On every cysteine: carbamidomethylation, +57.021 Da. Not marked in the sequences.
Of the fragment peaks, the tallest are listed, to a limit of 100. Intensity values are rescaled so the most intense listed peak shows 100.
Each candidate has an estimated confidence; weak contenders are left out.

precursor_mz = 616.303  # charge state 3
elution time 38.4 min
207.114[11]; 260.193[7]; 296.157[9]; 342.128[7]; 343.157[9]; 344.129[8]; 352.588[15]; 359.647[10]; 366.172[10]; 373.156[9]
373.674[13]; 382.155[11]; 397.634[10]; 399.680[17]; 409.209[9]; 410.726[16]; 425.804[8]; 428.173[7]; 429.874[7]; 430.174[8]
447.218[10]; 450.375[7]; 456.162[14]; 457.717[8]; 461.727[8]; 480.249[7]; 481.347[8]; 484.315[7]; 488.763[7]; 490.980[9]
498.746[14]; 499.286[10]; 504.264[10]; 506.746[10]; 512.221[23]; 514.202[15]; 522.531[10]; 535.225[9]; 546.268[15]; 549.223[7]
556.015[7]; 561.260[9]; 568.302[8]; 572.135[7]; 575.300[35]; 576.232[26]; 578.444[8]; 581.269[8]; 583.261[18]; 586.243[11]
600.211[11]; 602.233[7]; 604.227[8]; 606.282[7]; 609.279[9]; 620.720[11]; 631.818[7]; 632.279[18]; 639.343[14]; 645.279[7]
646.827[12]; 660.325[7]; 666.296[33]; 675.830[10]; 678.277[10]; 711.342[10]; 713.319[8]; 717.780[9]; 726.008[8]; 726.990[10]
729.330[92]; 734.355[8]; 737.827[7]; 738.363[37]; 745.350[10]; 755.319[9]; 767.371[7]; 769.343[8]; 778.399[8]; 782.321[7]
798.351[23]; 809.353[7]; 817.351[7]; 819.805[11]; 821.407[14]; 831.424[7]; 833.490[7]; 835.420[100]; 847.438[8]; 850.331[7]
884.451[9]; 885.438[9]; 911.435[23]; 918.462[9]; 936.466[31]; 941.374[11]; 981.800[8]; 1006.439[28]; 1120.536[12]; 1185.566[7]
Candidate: AQM(+15.99)VHQSLTPYAEDLK (99%)
Modifications: oxidation on M3
Chemical formula: C80H127N21O27S
Calculated mass: 1845.8931 Da
Intensity explained: 29%
Cleavages seen: 8 of 15
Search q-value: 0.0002
Measured neutral mass: 1845.887 Da
Order taken from the database: A1-H5, Q6-S7, E13-D14, L15-K16
What each peak is:
mz,ion
260.193,y2
504.264,y4
575.300,y5
738.363,y6
835.420,y7
936.466,y8
583.261,b5
798.351,b7
399.680,b7++
911.435,b8
506.746,b9++
409.209,y7-H2O++
918.462,y8-H2O
734.355,b7-CH4SO
847.438,b8-CH4SO
447.218,b8-H2O++
546.268,b10-H2O++

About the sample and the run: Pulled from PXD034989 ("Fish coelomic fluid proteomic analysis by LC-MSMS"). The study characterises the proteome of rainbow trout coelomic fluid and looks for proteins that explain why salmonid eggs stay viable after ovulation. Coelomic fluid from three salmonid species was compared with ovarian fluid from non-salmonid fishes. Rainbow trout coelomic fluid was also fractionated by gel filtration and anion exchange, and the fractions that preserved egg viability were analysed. The sample was digested using trypsin. Instrument = timsTOF Pro.